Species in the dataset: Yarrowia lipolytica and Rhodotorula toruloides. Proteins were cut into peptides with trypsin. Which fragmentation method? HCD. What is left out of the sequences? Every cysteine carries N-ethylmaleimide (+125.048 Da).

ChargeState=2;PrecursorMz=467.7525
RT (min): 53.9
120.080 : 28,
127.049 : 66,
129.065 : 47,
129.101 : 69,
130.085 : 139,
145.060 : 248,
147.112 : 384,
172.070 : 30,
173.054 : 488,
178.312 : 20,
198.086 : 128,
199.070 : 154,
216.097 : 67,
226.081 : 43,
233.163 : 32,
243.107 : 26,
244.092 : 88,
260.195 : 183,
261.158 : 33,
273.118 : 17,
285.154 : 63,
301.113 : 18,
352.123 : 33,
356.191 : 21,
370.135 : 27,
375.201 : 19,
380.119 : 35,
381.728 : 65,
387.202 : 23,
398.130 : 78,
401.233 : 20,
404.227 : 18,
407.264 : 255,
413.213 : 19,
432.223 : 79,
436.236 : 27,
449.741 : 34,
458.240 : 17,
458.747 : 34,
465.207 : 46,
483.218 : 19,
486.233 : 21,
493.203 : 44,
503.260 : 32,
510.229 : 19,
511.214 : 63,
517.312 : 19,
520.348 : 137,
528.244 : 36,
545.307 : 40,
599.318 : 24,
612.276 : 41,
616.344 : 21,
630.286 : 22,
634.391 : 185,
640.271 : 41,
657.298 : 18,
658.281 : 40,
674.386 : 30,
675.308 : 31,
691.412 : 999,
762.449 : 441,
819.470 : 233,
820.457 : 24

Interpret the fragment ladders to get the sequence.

Taking the precursor at m/z 467.7525 with its charge of 2+, we get a neutral mass of 933.490 Da.

Start at 19.018 (water plus a proton) and follow the y series from the C-terminus:
y1 147.112: +128.094 = K
y2 260.195: +113.083 = L/I
y3 407.264: +147.069 = F
y4 520.348: +113.084 = L/I
y5 634.391: +114.043 = N
y6 691.412: +57.021 = G
y7 762.449: +71.037 = A
y8 819.470: +57.021 = G
Beyond the last y ion, up to the whole peptide (MH+): 115.03 = maybe D

b series, read from the N-terminus, beginning at a proton (1.007):
b2 173.054: +172.047 = a gap that may be D + G (this step gives no order)
b3 244.092: +71.038 = A
b4 301.113: +57.021 = G
b6 528.244: +227.131 = a gap that may be A + R, or L/I + N, or Q + V (this step gives no order)
b7 675.308: +147.064 = F
From the end of the b ladder to the whole peptide (MH+, less water): 241.18 = a gap that may be K + L/I (this step gives no order)

Result: [115.03]GAGNLFLK, incomplete where a mass is shown. Leu and Ile weigh the same, so both are written L.

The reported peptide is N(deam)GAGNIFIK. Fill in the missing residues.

N(deam) accounts for the 115.03 gap (calc. 115.027).
Total: 933.492 Da calculated, 933.490 Da from the precursor.

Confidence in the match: firm, 98%
Interpreted peaks: 147.112 = y1, 260.195 = y2, 407.264 = y3, 520.348 = y4, 634.391 = y5, 691.412 = y6, 762.449 = y7, 381.728 = y7 2+, 819.470 = y8, 173.054 = b2, 244.092 = b3, 301.113 = b4, 528.244 = b6, 675.308 = b7, 129.101 = y1-H2O, 130.085 = y1-NH3, 674.386 = y6-NH3, 226.081 = b3-H2O, 398.130 = b5-NH3, 510.229 = b6-H2O, 511.214 = b6-NH3, 657.298 = b7-H2O, 658.281 = b7-NH3, 145.060 = a2, 216.097 = a3, 273.118 = a4, 458.747 = prec-H2O 2+, 129.065 = GA internal, 172.070 = GN internal, 233.163 = IF-CO internal, 243.107 = AGN internal, 261.158 = IF internal, 285.154 = GNI internal, 356.191 = AGNI internal, 375.201 = NIF internal, 432.223 = GNIF internal, 120.080 = F immonium